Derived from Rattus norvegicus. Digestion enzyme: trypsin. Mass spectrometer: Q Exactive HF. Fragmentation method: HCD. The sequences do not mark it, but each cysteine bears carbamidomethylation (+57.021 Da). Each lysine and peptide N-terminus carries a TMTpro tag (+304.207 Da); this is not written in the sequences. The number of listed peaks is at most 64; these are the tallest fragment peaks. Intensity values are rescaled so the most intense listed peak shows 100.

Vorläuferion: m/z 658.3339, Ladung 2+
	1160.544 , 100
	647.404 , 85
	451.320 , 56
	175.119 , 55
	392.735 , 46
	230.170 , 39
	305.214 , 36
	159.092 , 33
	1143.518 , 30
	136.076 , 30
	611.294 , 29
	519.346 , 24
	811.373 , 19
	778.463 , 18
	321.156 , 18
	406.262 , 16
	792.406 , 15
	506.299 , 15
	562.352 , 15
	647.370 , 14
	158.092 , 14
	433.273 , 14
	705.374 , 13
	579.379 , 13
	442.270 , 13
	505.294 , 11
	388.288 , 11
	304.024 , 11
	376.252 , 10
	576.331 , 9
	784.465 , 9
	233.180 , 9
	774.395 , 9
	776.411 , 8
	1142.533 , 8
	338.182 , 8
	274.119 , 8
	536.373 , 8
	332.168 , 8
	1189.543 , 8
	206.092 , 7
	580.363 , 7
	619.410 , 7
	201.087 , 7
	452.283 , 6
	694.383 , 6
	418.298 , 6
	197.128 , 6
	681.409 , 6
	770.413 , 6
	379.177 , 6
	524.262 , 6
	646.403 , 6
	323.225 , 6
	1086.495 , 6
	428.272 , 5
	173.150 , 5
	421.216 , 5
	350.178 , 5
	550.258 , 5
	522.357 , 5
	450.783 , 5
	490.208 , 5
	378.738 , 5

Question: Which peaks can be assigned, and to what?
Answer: 175.119 [y1]; 338.182 [y2]; 524.262 [y3]; 611.294 [y4]; 811.373 [y6]; 376.252 [b1]; 505.294 [b2]; 576.331 [b3]; 705.374 [b4]; 792.406 [b5]; 158.092 [y1-NH3]; 321.156 [y2-NH3]; 774.395 [b5-H2O]; 136.076 [immonium Y]; 159.092 [immonium W]; 305.214 [tag ion]

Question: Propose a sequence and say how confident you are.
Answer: AEAESWYR
ID confidence: firm, 99%

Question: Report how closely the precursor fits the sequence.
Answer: The calculated value is m/z 658.3337, and the resulting error is +0.3 ppm.